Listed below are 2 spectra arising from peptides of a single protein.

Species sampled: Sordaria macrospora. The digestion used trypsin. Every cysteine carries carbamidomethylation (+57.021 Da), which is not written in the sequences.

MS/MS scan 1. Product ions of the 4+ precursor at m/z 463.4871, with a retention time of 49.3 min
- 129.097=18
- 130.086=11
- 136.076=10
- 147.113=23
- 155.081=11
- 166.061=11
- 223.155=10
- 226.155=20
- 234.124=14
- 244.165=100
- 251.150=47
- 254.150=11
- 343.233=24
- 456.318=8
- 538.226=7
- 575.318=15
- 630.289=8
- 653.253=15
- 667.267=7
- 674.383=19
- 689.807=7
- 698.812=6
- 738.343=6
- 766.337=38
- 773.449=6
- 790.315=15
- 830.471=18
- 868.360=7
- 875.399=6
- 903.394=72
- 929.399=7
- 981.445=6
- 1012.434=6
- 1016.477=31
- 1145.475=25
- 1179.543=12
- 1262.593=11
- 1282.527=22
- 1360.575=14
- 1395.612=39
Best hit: LHGDDEVHLYTDLVPK (99%)
Fragment annotation:
  130.086 y1-NH3
  136.076 Y immonium
  147.113 y1
  223.155 a2
  226.155 y2-H2O
  244.165 y2
  251.150 b2
  343.233 y3
  456.318 y4
  538.226 b5
  667.267 b6
  738.343 a7
  766.337 b7
  875.399 a8
  903.394 b8
  1016.477 b9
  1179.543 b10
  1395.612 b12

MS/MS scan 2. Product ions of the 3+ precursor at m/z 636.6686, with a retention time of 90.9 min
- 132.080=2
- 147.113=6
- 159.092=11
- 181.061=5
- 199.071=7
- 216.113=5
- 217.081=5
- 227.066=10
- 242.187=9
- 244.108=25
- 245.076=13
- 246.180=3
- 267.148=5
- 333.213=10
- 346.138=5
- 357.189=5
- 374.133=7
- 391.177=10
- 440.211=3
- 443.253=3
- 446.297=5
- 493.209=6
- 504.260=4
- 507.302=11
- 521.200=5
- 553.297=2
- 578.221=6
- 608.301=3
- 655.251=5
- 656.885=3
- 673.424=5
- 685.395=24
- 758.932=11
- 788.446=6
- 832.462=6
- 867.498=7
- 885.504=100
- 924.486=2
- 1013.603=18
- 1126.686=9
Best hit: EDFFGWLKPDNLLSVK (99%)
Fragment annotation:
  147.113 y1
  159.092 W immonium
  216.113 internal GW-CO
  217.081 a2
  227.066 b2-H2O
  242.187 internal LK
  244.108 internal GW
  245.076 b2
  246.180 y2
  333.213 y3
  357.189 internal GWL
  374.133 b3-H2O
  391.177 internal FGW
  440.211 internal PDNL
  443.253 y8 2+
  446.297 y4
  504.260 internal FGWL
  507.302 y9 2+
  521.200 b4-H2O
  553.297 internal PDNLL
  578.221 b5-H2O
  656.885 y11 2+
  673.424 y6
  685.395 y12 2+
  758.932 y13 2+
  788.446 y7
  832.462 y14 2+
  867.498 y8-H2O
  885.504 y8
  1013.603 y9
  1126.686 y10

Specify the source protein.
Arginase (SMACR_03556, A0A8S9A3X1).

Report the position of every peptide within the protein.
LHGDDEVHLYTDLVPK (95-110), EDFFGWLKPDNLLSVK (213-228).

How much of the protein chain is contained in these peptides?
9% of the protein: 32 of 364 residues.